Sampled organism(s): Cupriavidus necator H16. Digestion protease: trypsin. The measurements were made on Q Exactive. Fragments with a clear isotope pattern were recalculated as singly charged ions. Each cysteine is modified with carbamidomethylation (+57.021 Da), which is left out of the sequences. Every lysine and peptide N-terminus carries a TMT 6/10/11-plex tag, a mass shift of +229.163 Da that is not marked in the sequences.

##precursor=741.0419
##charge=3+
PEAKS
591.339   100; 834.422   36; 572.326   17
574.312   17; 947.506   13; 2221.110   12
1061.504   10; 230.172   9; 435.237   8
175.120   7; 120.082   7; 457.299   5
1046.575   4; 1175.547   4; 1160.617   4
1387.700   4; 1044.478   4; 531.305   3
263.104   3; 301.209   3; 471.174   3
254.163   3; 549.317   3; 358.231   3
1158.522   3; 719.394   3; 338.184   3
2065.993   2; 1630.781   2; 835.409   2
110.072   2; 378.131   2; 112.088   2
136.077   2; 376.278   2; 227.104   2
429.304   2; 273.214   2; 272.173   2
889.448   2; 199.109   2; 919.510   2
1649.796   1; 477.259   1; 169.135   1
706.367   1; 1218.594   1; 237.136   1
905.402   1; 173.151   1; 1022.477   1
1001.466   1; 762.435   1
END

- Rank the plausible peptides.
  AGVDFDLVNPEEDPRYR, 99%

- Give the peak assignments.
  immonium R-17 112.088; immonium F 120.082; immonium Y 136.077; y1 175.120; internal PE-28 199.109; internal PE 227.104; cleaved tag 230.172; internal PR 254.163; internal DF 263.104; a1 273.214; b1 301.209; y2 338.184; b2 358.231; internal DFD 378.131; a3 429.304; b3 457.299; internal PEED 471.174; y3-17 477.259; b4 572.326; y4-17 574.312; y4 591.339; y5 706.367; b5 719.394; b6 834.422; y6 835.409; a7 919.510; b7 947.506; y8-17 1044.478; b8 1046.575; y8 1061.504; y9-17 1158.522; b9 1160.617; y9 1175.547; y11 1387.700; b13 1630.781; y13 1649.796; p 2221.110